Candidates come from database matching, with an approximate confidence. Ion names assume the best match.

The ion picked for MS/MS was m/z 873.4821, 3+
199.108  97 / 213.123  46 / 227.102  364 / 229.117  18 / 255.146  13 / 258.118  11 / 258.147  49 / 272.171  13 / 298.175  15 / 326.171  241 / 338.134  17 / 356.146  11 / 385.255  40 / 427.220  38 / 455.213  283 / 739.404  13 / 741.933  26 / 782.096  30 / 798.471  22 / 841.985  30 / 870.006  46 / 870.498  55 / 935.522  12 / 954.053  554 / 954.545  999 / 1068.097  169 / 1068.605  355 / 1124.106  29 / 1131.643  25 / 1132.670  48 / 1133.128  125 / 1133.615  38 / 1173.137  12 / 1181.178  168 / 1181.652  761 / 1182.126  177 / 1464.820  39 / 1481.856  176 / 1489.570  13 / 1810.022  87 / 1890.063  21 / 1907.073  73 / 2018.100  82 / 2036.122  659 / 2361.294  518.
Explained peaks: 272.171 = y2 | 385.255 = y3 | 739.404 = y6 | 935.522 = y8 | 1131.643 = y10 | 1481.856 = y13 | 870.006 = y16²⁺ | 1810.022 = y17 | 1907.073 = y18 | 954.053 = y18²⁺ | 2036.122 = y19 | 1068.097 = y20²⁺ | 2361.294 = y22 | 258.147 = b3 | 255.146 = y2-NH3 | 1464.820 = y13-NH3 | 1890.063 = y18-NH3 | 2018.100 = y19-H2O | 1124.106 = y21-NH3²⁺ | 298.175 = int(SLP) | 326.171 = int(VPE) | 455.213 = int(PEVE) | 1068.605 = y20²⁺+i
Call: SAVPEVEPAGSLPPRPVPVPQELPR
Confidence: confident, 99%
Alternatives: none close
Molecular formula: C118H192N32O35; Error: +0.6 ppm; Matched intensity: 53%; Cleavages seen: 12 of 24; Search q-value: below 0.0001; Protein: Uncharacterized protein (SMACR_08461, A0A8S8ZEN4); Location: 581-605; Neutral mass: 2617.424 Da

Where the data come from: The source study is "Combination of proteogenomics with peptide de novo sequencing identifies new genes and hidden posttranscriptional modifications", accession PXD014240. The sample analysed here came from Sordaria macrospora. Sample conditions: strain: R19027 (wild type); genotype: wild type; genome: PRJNA391581; material: mycelium; time: 7 days; medium: BMM liquid medium; method: trypsin digestion, pH 8. Protease for the digest: trypsin.